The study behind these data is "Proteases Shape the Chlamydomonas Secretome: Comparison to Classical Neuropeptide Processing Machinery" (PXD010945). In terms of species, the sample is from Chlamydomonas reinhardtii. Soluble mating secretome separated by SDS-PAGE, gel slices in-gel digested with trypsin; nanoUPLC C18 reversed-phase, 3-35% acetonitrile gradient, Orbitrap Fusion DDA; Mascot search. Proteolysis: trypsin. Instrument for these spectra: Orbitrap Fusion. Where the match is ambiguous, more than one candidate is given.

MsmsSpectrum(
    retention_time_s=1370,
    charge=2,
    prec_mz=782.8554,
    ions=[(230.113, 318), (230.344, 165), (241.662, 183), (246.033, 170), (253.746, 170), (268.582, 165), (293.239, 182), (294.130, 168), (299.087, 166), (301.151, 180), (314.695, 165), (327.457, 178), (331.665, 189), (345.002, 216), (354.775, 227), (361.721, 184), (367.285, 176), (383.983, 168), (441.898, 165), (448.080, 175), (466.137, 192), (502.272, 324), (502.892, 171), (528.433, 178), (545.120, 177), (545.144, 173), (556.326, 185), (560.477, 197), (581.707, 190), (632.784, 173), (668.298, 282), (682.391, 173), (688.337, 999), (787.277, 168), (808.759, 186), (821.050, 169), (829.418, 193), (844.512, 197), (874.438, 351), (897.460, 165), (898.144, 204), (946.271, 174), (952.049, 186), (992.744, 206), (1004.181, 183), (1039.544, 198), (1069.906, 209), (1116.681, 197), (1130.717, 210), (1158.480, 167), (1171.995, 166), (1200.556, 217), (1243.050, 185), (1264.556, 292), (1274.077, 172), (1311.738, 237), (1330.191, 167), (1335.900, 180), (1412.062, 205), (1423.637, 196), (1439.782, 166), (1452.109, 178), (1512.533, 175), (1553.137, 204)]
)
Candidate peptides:
  SAAAGGEM(ox)SVGEAQQR (confidence 0.90)
PTMs: oxidation on M8
Chemical formula: C60H101N21O26S
Theoretical neutral mass: 1563.6947 Da
Precursor error: +1.0 ppm
Explained intensity: 24%
Protein match: Uncharacterized protein (CHLRE_03g172950v5, A0A2K3DX78)
Protein positions: 18-33
Measured neutral mass: 1563.696 Da
Labelled peaks: 230.113 is b3; 301.151 is b4; 502.272 is y4; 632.784 is y12^2; 668.298 is y13^2; 688.337 is y6; 874.438 is y8; 1200.556 is y12-64; 1264.556 is y12